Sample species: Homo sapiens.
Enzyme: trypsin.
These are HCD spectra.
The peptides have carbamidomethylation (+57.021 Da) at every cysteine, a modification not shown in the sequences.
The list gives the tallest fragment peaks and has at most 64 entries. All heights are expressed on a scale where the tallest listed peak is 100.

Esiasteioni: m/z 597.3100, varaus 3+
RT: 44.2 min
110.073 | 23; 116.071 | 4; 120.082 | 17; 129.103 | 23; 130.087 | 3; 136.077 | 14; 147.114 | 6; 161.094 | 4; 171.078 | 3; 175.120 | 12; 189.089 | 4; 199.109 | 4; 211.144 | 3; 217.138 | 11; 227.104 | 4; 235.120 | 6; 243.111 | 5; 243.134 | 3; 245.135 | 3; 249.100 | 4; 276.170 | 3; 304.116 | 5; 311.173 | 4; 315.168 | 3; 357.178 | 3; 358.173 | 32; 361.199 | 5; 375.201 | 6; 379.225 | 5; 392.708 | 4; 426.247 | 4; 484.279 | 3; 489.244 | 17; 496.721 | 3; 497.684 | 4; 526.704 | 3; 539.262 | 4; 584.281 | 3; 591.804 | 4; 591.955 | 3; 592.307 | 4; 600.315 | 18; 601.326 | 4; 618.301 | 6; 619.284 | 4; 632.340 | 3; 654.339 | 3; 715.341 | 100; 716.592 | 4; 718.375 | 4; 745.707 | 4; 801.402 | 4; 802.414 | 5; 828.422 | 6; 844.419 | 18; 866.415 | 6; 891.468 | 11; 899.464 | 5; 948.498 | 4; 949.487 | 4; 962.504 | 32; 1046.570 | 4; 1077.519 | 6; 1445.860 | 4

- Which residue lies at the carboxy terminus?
  Arginine, R.

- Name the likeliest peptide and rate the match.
  KAN(deam)GIFSTAALPENAER - 0.99

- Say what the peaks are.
  120.082	imm F
161.094	internal ST-CO
171.078	internal ST-H2O
175.120	y1
189.089	internal ST
199.109	internal PE-CO
211.144	internal LP
227.104	internal PE
315.168	b3
357.178	internal AN(deam)GI
358.173	y6^2
375.201	y3
489.244	y4
632.340	b6
715.341	y6
802.414	b8-H2O
828.422	y7
891.468	b9
899.464	y8
962.504	b10

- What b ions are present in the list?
  b3, b6, b9 and b10.

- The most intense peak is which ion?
  m/z 715.341 represents y6, namely the last 6 residues (PENAER), charge 1+.

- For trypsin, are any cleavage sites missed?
  1, located after K1.